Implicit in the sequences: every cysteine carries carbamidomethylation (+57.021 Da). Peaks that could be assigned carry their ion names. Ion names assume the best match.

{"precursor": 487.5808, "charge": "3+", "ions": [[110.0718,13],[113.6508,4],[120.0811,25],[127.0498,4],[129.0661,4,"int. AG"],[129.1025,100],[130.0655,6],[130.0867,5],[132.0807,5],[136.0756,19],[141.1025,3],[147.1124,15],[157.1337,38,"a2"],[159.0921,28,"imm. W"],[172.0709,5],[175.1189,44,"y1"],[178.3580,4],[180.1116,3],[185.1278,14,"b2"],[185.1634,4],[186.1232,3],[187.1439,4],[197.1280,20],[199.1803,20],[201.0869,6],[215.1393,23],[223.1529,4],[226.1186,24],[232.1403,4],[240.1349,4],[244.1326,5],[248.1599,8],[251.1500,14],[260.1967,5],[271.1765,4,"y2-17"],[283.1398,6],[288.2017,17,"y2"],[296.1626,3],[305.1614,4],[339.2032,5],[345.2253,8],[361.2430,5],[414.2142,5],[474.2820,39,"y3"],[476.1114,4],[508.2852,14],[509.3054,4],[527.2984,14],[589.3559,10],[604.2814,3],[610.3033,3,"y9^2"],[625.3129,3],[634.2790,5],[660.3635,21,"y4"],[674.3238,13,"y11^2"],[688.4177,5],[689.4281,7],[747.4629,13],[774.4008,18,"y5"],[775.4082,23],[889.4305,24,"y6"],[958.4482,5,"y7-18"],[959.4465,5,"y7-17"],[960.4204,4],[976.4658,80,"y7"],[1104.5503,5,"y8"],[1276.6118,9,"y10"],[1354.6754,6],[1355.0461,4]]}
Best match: LAGDKSDNWWLR
Confidence in the match: very strong
PTMs: none
Chemical formula: C66H97N19O19
Calculated monoisotopic mass: 1459.7208 Da
Matched intensity: 42%
Bond coverage: 11 of 11
Protein match: MGS-like domain-containing protein (BJF96_g4752, A0A2J8CVR0)
Taxon: Verticillium dahliae
Observed mass: 1459.721 Da
Order taken from the database: none

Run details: The sample comes from Verticillium dahliae JR2. Experimental condition: strain: JR2; material: mycelium; medium: potato dextrose medium; time: 72 h growth; extract: GFP-Trap affinity pull-down. Enzyme: trypsin. The instrument used was Q Exactive HF. Processing: isotope clusters collapsed and converted to charge 1; other peaks left as measured.